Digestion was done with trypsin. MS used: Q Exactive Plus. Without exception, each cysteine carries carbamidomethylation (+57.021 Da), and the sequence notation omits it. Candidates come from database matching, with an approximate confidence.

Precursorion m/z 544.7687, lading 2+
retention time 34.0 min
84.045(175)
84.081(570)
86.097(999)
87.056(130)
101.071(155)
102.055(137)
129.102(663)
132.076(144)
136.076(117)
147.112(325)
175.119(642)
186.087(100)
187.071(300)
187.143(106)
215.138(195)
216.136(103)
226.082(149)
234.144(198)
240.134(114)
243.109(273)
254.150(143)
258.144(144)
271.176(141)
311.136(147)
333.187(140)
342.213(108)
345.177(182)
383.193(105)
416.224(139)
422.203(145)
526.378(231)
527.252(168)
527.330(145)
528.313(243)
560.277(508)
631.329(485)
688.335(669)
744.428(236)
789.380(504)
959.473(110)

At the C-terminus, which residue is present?
Arginine, written R.

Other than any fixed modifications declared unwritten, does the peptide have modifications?
No reportable modification.

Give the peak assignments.
m/z 86.097: L/I immonium
m/z 688.335: y8
m/z 175.119: y1
m/z 560.277: y6
m/z 789.380: y9
m/z 187.071: b2
m/z 84.045: E-H2O immonium
m/z 416.224: y4
m/z 102.055: a1
m/z 383.193: b4-H2O
m/z 186.087: internal GAG

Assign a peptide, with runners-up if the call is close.
EGLTGAGSGPSR
Estimated probability: 0.99